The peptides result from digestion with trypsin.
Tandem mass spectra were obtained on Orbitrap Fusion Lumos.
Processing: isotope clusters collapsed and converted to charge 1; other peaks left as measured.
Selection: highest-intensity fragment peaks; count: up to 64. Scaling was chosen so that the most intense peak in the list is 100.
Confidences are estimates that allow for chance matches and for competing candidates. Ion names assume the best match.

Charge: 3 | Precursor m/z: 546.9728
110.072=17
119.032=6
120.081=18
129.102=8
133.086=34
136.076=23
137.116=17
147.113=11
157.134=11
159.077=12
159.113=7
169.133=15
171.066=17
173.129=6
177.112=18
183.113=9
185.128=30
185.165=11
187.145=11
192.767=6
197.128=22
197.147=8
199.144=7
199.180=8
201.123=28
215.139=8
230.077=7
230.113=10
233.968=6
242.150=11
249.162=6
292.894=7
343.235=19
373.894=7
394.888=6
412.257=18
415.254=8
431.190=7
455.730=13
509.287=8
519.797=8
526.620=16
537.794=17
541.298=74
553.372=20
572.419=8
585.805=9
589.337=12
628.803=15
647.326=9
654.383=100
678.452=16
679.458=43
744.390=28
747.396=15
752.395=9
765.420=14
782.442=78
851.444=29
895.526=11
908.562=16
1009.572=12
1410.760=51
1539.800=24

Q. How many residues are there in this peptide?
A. It contains 14 residues.

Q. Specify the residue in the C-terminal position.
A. Arginine, i.e. R.

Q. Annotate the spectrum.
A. 185.128 (y1), 187.145 (a2), 197.128 (b2-H2O), 215.139 (b2), 412.257 (y3), 415.254 (b4), 431.190 (TSQN internal), 541.298 (y4), 654.383 (y5), 744.390 (b7), 765.420 (y6-NH3), 782.442 (y6), 895.526 (y7), 1009.572 (y8)

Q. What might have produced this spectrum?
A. LTVTSQNLQLENLR[Label:13C(6)15N(4)]
Match probability: 99%
Alternative assignments: none

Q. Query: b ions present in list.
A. b2, b4 and b7.

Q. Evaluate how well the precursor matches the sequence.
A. The deviation from the calculated m/z of 546.9731 is -0.6 ppm.